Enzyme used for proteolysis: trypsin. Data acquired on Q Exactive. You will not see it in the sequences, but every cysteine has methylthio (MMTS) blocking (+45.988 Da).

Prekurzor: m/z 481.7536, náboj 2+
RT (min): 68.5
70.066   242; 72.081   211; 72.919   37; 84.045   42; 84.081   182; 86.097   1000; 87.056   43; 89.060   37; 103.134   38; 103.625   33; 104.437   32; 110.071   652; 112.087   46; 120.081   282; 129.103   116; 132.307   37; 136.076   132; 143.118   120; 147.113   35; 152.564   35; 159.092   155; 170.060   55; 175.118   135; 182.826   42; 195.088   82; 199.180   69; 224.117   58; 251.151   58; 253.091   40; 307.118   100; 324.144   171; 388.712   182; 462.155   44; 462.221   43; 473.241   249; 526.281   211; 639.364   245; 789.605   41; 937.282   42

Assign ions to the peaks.
Imm-L/I (86.10), Imm-H (110.07), Imm-R-NH3 (112.09), Imm-F (120.08), Imm-W (159.09), y_1 (175.12), int(HL) (251.15), b_2 (324.14), y_6(2+) (388.71), precursor-NH3(2+) (473.24), y_4 (526.28), y_5 (639.36)

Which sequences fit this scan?
WHLGFFR (0.95)